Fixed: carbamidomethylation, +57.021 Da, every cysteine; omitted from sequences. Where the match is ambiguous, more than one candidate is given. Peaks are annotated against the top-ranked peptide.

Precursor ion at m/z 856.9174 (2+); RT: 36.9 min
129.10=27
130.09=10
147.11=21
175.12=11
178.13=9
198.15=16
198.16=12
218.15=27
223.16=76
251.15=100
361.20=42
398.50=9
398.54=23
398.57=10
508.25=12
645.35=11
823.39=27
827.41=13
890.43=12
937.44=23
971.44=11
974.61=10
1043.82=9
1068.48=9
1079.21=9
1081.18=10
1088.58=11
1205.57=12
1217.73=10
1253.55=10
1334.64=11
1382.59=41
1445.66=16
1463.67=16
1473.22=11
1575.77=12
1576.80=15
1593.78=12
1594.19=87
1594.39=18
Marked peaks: y1+ +K (147.11), y2+ +A (218.15), y6+ (645.35), y8+ +NM (890.43), y11+ +TVD (1205.57), y12+ +E (1334.64), y14+ +LQ (1575.77), b2+ +HL (251.15), b4+ +QE (508.25), b7+ +TVD (823.39), b8+ +N (937.44), b9+ +M (1068.48), b11+ +NA (1253.55), b12+ +E (1382.59), y1-H2O+ (129.10), y1-NH3+ (130.09), y13-NH3+ (1445.66), b3-H2O+ (361.20), a2+ (223.16)
Best hit: HLQETVDNMNAEIAK, probability 99%
Modifications: none
Precursor mass error: +0.2 ppm
Bond coverage: 11 of 14
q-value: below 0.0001
Protein: Kinesin heavy chain (A0A3Q0KBF8)
Neutral mass: 1711.820 Da
Residues whose order the peaks leave open: T5-D7, N10-A11

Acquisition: This one is from Schistosoma mansoni. Digestion of the proteins employed trypsin.